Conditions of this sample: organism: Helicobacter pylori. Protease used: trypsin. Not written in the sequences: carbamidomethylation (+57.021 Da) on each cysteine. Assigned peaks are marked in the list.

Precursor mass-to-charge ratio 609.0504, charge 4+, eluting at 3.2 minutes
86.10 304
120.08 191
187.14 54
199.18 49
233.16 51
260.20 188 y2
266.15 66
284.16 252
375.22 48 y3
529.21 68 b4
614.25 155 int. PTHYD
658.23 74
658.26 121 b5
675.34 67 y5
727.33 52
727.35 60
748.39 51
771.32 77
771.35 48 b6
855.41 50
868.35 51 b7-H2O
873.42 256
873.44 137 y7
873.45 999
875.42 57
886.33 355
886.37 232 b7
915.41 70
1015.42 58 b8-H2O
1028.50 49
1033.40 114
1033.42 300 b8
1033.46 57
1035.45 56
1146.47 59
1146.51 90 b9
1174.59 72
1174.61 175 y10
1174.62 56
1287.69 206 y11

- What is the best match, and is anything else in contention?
  [Gln->pyro-Glu]-QCKEELDFIISTIPTHYDLK (firm, 99%)

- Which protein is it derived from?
  NAD(P)-dependent alcohol dehydrogenase (RGC53_05255, A0AAW8XFK5, Helicobacter pylori), residues 232 to 251 (shared; other genes: 30).

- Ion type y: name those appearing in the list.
  y2, y3, y5, y7, y10 and y11.

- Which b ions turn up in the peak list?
  b4, b5, b6, b7, b8 and b9.